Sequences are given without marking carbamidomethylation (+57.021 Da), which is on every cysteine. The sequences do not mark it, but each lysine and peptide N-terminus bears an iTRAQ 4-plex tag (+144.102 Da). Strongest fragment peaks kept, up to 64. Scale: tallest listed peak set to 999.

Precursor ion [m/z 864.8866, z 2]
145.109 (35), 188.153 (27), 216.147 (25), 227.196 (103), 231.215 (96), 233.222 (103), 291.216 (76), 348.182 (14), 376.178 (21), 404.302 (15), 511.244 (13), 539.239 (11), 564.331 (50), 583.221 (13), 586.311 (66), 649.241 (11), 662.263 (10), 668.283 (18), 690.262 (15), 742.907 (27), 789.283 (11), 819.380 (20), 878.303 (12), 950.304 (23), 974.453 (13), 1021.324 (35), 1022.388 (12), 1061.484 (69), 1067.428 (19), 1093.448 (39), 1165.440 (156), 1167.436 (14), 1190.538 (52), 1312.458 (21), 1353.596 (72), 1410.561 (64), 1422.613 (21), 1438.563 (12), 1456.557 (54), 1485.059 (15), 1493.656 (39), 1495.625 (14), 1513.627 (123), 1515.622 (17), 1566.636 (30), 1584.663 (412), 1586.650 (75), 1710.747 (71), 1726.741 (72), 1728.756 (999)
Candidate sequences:
1. ACYESCLDCIK, carrying a sodium ion in place of a proton (+21.982 Da) at an undetermined site [fairly confident, 90%]
Observed mass: 1727.759 Da
Identified fragments: 291.216 is y1, 404.302 is y2, 564.331 is y3, 974.453 is y6, 1061.484 is y7, 1190.538 is y8, 1353.596 is y9, 1513.627 is y10, 216.147 is b1, 376.178 is b2, 539.239 is b3, 668.283 is b4, 1165.440 is b8, 1438.563 is b10, 1495.625 is y10-H2O, 188.153 is a1, 348.182 is a2, 511.244 is a3, 1410.561 is a10, 1728.756 is p, 145.109 is whole tag

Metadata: Taxon: Neisseria gonorrhoeae. Sample conditions: material: cells; medium: GC agar; time: 20 h growth; extract: whole-cell lysate, tryptic peptides; itraq channels: reference strain ATCC 49226 (114) and three cephalosporin-resistant clinical isolates (115, 116, 117). Enzyme: trypsin. The mass spectrometer was Q Exactive.